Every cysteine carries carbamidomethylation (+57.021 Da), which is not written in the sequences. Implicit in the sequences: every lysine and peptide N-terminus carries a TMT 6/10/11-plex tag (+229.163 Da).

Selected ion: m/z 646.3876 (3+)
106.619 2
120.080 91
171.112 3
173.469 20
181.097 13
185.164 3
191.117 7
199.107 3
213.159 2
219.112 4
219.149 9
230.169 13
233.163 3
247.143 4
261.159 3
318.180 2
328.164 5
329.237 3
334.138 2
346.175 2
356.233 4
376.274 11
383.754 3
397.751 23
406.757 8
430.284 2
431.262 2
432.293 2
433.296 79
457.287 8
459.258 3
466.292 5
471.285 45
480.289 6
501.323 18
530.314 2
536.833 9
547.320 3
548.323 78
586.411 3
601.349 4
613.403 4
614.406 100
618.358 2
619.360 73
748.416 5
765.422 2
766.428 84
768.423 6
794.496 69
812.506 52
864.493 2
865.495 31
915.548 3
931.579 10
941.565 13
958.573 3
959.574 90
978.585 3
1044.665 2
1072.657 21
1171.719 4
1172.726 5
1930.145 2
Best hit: VTALPTFIVFAN[+0.9840]GK
Match confidence: 0.99
Modified residues: deamidation on N12
Formula: C87[13C]8H151N17[15N]2O23
Monoisotopic mass: 1936.1439 Da
Matched intensity: 85%
Bond coverage: 12 of 13
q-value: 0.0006
Taxon: Chaetomium thermophilum
Neutral mass: 1936.141 Da
Fragment annotation:
| m/z | ion |
|---|---|
| 120.080 | Imm-F |
| 171.112 | int(PT-CO) |
| 181.097 | int(PT-H2O) |
| 185.164 | int(IV-CO) |
| 191.117 | int(FA-CO) |
| 199.107 | int(PT) |
| 213.159 | int(IV) |
| 219.112 | int(FA) |
| 219.149 | int(VF-CO) |
| 230.169 | tag ion |
| 233.163 | int(FI-CO) |
| 247.143 | int(VF) |
| 261.159 | int(FI) |
| 318.180 | int(VFA) |
| 328.164 | int(PTF-H2O) |
| 329.237 | b1 |
| 334.138 | int(FAN[+0.9840]) |
| 346.175 | int(PTF) |
| 376.274 | y1 |
| 430.284 | b2 |
| 431.262 | int(IVFA) |
| 433.296 | y2 |
| 459.258 | int(LPTF) |
| 501.323 | b3 |
| 530.314 | y3-H2O |
| 548.323 | y3 |
| 586.411 | a4 |
| 601.349 | y4-H2O |
| 614.406 | b4 |
| 619.360 | y4 |
| 766.428 | y5 |
| 794.496 | b6-H2O |
| 812.506 | b6 |
| 865.495 | y6 |
| 931.579 | a7 |
| 941.565 | b7-H2O |
| 959.574 | b7 |
| 978.585 | y7 |
| 1044.665 | a8 |
| 1072.657 | b8 |
| 1171.719 | b9 |
| 1172.726 | b9 iso1 |

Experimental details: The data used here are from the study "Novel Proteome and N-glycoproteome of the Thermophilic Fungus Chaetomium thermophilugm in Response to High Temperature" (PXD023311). The sample comes from Thermochaetoides thermophila. Experimental condition: strain: CGMCC 3.17990; material: mycelium; medium: CCM medium; time: 3 days growth; temperature: 30, 50 and 55 °C mixed in one TMT set; fraction: 7. Proteolytic enzyme: trypsin. The measurements used Q Exactive Plus as the mass spectrometer and HCD for fragmentation.